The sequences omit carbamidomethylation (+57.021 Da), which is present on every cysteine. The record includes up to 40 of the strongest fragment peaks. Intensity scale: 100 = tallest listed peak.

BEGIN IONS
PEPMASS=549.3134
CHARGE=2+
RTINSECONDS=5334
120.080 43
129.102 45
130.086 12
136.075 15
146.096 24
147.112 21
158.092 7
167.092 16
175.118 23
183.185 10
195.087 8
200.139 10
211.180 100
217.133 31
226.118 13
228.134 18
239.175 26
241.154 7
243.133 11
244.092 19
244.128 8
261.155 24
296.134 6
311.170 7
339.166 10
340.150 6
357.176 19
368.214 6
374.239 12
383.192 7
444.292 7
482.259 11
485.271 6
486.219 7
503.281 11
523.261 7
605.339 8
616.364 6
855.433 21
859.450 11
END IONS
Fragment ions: {"y1": 147.112, "y2": 261.155, "y3": 374.239, "y4": 503.281, "y5": 616.364, "y7": 859.450, "b2": 239.175, "b3": 368.214, "b4": 482.259, "y1-H2O": 129.102, "y1-NH3": 130.086, "y2-NH3": 244.128, "y4-H2O": 485.271, "a2": 211.180, "int. LEN-H2O": 339.166, "int. LEN": 357.176, "int. ENIE": 486.219}
Best candidate: [Delta:H(2)C(2)]-VLENIELNK, 0.90
Modifications: an acetaldehyde adduct on the N-terminus
Explained intensity: 51%
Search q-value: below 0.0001
Protein's organism: Homo sapiens
Observed mass: 1096.612 Da
Residues the ladder does not order: V1-L2

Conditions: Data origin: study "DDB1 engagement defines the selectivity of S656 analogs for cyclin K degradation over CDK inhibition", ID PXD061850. The analysed material came from Homo sapiens. Digest: trypsin. Measured on Q Exactive HF (HCD).